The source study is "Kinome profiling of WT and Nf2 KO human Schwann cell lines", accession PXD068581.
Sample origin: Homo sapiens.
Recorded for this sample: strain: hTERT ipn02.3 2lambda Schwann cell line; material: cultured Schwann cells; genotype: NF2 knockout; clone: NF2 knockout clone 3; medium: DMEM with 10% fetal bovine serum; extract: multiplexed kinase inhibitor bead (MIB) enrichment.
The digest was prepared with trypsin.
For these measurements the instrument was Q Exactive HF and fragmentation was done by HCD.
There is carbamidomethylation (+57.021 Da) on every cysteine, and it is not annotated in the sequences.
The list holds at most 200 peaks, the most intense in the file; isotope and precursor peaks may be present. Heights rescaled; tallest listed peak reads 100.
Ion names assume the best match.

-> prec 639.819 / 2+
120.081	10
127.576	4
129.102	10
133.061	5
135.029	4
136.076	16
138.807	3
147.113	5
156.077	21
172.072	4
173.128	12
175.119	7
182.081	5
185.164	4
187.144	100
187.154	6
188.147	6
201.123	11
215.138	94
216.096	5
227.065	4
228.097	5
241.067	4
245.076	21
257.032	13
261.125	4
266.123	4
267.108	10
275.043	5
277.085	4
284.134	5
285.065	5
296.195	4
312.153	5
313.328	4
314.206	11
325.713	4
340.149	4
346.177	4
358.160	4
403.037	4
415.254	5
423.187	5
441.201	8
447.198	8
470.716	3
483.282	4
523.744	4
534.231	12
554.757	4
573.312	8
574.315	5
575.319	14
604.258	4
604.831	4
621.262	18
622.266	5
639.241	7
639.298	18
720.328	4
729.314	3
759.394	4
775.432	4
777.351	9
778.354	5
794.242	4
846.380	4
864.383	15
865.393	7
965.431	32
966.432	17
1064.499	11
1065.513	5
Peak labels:
| m/z | ion |
|---|---|
| 156.077 | y1 |
| 284.134 | y2 |
| 447.198 | y3 |
| 534.231 | y4 |
| 621.262 | y5 |
| 720.328 | y6 |
| 777.351 | y7 |
| 864.383 | y8 |
| 965.431 | y9 |
| 1064.499 | y10 |
| 215.138 | b2 |
| 314.206 | b3 |
| 415.254 | b4 |
| 266.123 | y2-H2O |
| 267.108 | y2-NH3 |
| 846.380 | y8-H2O |
| 523.744 | y10-H2O++ |
| 296.195 | b3-H2O |
| 187.144 | a2 |
| 173.128 | int. VT-CO |
| 201.123 | int. VT |
| 136.076 | imm(Y) |
| 188.147 | a2 isotope |
| 622.266 | y5 isotope |
| 778.354 | y7 isotope |
| 865.393 | y8 isotope |
| 966.432 | y9 isotope |
Top candidate: TLVTSGVSSYQH
Conf.: 99%
Runners-up: nothing close
Bond coverage: 10 of 11; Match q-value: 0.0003; Observed mass: 1277.623 Da; Residues the ladder does not order: T1-L2